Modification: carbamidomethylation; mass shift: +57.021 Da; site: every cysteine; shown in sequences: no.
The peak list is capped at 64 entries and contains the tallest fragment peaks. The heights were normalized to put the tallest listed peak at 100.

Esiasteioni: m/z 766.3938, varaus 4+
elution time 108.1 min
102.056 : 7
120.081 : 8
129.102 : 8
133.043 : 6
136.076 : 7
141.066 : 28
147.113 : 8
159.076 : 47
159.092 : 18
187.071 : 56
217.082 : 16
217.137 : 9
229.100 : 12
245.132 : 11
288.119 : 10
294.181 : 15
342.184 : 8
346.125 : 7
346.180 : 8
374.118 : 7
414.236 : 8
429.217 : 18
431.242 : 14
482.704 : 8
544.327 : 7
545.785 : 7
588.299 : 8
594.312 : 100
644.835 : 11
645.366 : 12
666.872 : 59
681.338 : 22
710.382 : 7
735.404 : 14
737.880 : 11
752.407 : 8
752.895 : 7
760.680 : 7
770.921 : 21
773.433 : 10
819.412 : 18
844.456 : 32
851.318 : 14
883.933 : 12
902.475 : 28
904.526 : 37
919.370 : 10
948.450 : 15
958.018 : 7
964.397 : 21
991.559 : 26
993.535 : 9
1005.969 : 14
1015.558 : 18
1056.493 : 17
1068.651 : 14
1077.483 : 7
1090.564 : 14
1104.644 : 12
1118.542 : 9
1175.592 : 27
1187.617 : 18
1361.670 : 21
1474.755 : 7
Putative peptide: YHDFGCALLANLFASEGQPGKVIEVQAK (probable)
PTMs: only the fixed ones; Theoretical neutral mass: 3061.5331 Da
Matched peaks:
102.056  imm(E)
120.081  imm(F)
129.102  y1-H2O
133.043  imm(C(cam))
136.076  imm(Y)
147.113  y1
482.704  b8^2
735.404  y14^2
770.921  y15^2
844.456  y16^2
851.318  b7
958.018  y18^2
964.397  b8
993.535  y19^2
1068.651  y10
1077.483  b9
Probably co-isolated: GETDEEYLWCIEQTLHFK (3+), giving b2 187.071, b3 288.119, y2 294.181, y3 431.242, y4 544.327, y6 773.433, y7 902.475, y8 1015.558, y9 1175.592, y10 1361.670, y11 1474.755

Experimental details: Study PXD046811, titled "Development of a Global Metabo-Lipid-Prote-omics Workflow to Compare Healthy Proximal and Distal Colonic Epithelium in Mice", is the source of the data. The specimen is from Mus musculus. Proximal and distal colonic epithelium of healthy wild-type mice were compared using a combined metabolomics, lipidomics and proteomics workflow. Each colon region was sampled from four mice in three biopsies each. The proteomics data are label-free. MTBE/MeOH/NH4Cl extraction; protein pellet lysed in urea, reduced, alkylated, trypsin digested, C18 desalted; nanoLC Q Exactive HF-X, DDA, positive mode. Experimental condition: genotype: wild type; health: healthy. Digestion of the proteins employed trypsin. For these measurements the instrument was Q Exactive HF-X and fragmentation was done by HCD.